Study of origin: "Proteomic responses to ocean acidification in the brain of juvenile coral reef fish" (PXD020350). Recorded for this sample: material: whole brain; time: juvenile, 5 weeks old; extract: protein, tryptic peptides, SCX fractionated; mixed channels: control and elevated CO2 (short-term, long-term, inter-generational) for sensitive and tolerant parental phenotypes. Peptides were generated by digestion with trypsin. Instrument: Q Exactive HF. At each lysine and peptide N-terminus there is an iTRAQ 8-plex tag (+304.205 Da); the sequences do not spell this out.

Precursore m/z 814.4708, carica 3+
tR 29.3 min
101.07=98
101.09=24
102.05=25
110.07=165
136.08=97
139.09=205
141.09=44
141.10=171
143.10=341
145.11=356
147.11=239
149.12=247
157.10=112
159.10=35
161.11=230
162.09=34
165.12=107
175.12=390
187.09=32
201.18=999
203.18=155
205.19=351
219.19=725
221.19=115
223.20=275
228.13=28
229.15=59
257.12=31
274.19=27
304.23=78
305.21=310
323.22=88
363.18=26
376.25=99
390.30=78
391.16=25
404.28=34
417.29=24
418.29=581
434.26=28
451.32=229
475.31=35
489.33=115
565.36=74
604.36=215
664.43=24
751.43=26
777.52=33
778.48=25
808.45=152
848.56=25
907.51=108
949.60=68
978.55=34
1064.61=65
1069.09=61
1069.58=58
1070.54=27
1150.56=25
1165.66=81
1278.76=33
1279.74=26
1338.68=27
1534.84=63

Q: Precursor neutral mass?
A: 2440.391 Da, obtained as 3 × (m/z − 1.00728).

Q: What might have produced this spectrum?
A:
* LADFGVAGQLTDTQIKR	99%

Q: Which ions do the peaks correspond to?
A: 418.29 (b(1)) | 175.12 (y(1)) | 305.21 (whole tag) | 604.36 (b(3)) | 808.45 (b(5)) | 489.33 (b(2)) | 907.51 (b(6)) | 101.07 (Imm-Q) | 1165.66 (y(7)) | 390.30 (a(1)) | 949.60 (y(5)) | 475.31 (y(5)++) | 978.55 (b(7)) | 1278.76 (y(8)) | 257.12 (int. AGQ) | 228.13 (int. GVA) | 751.43 (b(4)) | 848.56 (y(4)) | 391.16 (int. ADFG)